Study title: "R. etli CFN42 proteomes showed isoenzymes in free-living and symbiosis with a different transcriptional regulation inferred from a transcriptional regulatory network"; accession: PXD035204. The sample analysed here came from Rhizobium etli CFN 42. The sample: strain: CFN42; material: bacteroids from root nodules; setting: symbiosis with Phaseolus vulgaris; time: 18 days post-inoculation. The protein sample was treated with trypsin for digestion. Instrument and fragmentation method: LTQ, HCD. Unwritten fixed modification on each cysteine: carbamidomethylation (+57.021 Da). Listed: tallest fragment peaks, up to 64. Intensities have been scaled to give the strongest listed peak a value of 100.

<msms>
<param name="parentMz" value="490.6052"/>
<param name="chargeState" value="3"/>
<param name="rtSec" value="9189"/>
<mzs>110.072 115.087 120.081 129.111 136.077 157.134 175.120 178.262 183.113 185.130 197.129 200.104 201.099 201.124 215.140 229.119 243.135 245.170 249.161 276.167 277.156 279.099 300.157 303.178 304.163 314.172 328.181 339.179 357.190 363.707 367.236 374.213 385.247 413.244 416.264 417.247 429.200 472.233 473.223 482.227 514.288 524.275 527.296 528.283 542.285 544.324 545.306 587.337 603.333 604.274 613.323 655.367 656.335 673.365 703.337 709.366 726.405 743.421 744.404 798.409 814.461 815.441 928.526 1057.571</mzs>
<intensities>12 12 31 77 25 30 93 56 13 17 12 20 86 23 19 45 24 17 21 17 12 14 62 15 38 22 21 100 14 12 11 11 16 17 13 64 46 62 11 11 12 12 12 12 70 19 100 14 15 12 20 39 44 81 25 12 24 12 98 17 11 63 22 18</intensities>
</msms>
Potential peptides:
1. LDAIEIAAQQLQ[+0.9840]R (0.80)
2. LDAIEIAAQQ[+0.9840]LQR (0.15)
Protein match: Sugar ABC transporter, substrate-binding protein (RHE_PB00139, Q2K264)
Location: 46-58
Taxon: Rhizobium etli
Ion assignments (first sequence): 175.120 = y1, 304.163 = y2, 417.247 = y3, 545.306 = y4, 673.365 = y5, 744.404 = y6, 815.441 = y7, 928.526 = y8, 1057.571 = y9, 229.119 = b2, 300.157 = b3, 413.244 = b4, 542.285 = b5, 655.367 = b6, 726.405 = b7, 527.296 = y4-H2O, 528.283 = y4-NH3, 656.335 = y5-NH3, 798.409 = y7-NH3, 524.275 = b5-H2O, 201.124 = a2, 385.247 = a4, 514.288 = a5, 157.134 = int. AI-CO, 185.130 = int. AI, 200.104 = int. AQ, 215.140 = int. IE-CO, 243.135 = int. IE, 314.172 = int. AIE, 429.200 = int. DAIE